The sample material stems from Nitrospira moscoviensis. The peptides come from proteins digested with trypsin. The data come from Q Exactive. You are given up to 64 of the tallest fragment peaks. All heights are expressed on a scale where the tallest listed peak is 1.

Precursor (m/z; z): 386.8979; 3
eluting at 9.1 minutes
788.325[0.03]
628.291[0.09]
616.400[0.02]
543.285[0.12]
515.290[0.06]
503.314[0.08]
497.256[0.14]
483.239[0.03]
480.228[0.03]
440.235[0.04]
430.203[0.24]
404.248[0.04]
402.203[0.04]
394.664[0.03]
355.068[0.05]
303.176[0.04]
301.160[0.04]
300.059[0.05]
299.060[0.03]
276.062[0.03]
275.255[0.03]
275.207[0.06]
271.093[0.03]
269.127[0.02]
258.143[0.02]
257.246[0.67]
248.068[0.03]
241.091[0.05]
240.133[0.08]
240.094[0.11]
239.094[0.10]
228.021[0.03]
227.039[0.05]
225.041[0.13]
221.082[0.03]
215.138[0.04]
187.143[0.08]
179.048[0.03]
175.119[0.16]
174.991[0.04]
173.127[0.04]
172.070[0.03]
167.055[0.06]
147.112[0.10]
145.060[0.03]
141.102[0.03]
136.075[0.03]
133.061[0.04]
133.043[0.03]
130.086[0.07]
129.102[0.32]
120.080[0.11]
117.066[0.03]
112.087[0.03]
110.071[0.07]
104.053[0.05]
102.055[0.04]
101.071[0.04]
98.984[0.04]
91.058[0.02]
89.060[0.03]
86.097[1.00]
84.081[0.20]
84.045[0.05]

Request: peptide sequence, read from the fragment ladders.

A precursor at m/z 386.8979 with charge 3+ means a neutral mass of 1157.672 Da.

Stepping through the y ions from the C-terminus, beginning from water plus a proton (19.018):
y1 147.112: +128.094 = K
y2 275.207: +128.095 = K
y3 404.248: +129.041 = E
y4 503.314: +99.066 = V
y5 616.400: +113.086 = L/I
From the end of the y ladder to the whole peptide (MH+): 542.28 = a gap, not read here

For the b series, read from the N-terminus and start from a proton (1.007):
b? 301.160: +300.153 = a gap, not read here
b? 430.203: +129.043 = E
b? 543.285: +113.082 = L/I

So far the sequence reads <300.153>ELLVEKK, with masses in place of the unread parts. Leu and Ile weigh the same, so both are written L.

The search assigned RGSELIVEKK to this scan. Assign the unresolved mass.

RGS accounts for the 300.153 gap (calc. 300.155).
Its calculated mass is 1157.677 Da, and the precursor gives 1157.672.

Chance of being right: 0.99
Annotated peaks: imm(L/I) = 86.097 | y1-18 = 129.102 | b4 = 430.203 | imm(K-17) = 84.081 | b5 = 543.285 | y1 = 147.112 | y4 = 503.314 | y1-17 = 130.086 | a5 = 515.290 | y2 = 275.207 | imm(E-18) = 84.045 | imm(E) = 102.055 | y3 = 404.248 | b3 = 301.160 | imm(R-17) = 112.087 | y5 = 616.400